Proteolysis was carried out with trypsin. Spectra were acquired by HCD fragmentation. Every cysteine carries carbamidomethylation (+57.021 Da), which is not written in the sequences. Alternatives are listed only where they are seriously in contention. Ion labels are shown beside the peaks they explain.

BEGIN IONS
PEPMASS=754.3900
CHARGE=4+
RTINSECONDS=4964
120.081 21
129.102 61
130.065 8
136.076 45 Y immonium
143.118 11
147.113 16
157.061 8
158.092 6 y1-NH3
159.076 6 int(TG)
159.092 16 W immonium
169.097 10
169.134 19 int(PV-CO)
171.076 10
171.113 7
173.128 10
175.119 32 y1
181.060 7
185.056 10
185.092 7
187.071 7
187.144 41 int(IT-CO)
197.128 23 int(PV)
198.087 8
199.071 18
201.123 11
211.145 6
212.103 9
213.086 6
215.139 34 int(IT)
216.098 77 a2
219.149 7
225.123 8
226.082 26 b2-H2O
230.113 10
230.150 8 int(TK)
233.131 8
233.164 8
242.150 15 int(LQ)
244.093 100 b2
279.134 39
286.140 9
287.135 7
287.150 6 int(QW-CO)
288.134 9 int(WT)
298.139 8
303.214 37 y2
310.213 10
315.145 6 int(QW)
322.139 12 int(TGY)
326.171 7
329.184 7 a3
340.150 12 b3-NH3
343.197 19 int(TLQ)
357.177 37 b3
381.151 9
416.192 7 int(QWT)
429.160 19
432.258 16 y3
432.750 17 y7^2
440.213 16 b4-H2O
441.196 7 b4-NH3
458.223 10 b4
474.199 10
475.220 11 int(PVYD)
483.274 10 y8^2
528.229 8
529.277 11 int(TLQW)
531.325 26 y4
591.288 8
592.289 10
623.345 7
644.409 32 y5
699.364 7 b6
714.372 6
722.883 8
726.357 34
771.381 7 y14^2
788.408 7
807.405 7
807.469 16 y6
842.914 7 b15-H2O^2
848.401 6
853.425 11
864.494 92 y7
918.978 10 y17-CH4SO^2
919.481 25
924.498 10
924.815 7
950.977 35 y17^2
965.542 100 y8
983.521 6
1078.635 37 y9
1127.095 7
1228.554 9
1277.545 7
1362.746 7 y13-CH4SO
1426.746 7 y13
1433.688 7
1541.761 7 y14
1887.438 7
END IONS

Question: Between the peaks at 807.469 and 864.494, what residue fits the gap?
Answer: Observed difference: 57.025. Matching residue: glycine (G). Residue mass: 57.021.

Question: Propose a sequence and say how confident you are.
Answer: {"NEITLQWTKPVYDGGSM[Oxidation]ITGYIVEKR": "secure, 99%"}

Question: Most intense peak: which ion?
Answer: The ion observed at m/z 244.093 is b2. It represents the first 2 residues (NE), charge 1+.

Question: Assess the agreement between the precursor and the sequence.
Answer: The calculated value is m/z 754.3878, and the resulting error is +3.0 ppm.